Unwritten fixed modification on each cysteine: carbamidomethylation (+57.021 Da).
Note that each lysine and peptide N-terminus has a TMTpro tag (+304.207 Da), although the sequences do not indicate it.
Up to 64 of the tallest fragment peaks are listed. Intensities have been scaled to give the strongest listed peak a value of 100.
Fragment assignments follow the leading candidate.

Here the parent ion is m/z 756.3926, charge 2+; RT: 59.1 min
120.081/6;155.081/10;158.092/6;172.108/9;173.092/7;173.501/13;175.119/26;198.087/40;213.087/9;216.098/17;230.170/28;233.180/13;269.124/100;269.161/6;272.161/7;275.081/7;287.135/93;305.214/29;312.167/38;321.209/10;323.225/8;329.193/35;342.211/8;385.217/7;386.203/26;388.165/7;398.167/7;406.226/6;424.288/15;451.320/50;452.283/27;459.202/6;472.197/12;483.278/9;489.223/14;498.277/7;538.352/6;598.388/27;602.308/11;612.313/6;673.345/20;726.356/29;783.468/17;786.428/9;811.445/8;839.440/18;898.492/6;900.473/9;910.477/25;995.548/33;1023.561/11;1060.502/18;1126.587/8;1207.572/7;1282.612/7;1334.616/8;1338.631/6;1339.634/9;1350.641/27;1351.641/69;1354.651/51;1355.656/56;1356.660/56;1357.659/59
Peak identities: y1+ +R at 175.119, y3+ +PG at 329.193, y4+ +C at 489.223, y5+ +L at 602.308, y6+ +A at 673.345, y7+ +I at 786.428, y8+ +N at 900.473, y9+ +C at 1060.502, b1+ +F at 452.283, b2+ +C at 612.313, b3+ +N at 726.356, b4+ +I at 839.440, b5+ +A at 910.477, b6+ +L at 1023.561, y1-NH3+ at 158.092, y3-NH3+ at 312.167, y4-NH3+ at 472.197, a1+ at 424.288, a4+ at 811.445, internal CNI at 388.165, internal CNIA at 459.202, immonium F at 120.081, cleaved tag at 305.214
Best hit: FCNIALCPGR
ID confidence: firm, 99%
Modified residues: only the fixed ones
Calculated mass: 1510.7709 Da
Mass error: -0.2 ppm
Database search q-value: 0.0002
Protein match: Adhesion G protein-coupled receptor B1 (Adgrb1, C0HL12)
Species: Rattus norvegicus

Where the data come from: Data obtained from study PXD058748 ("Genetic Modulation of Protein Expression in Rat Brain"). This sample is of Rattus norvegicus origin. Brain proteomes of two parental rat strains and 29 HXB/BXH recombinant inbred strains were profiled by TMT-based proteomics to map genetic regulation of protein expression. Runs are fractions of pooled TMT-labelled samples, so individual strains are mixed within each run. Recorded for this sample: material: whole brain. Enzyme used for proteolysis: trypsin. Fragmentation was carried out by HCD, with Orbitrap Fusion as the instrument.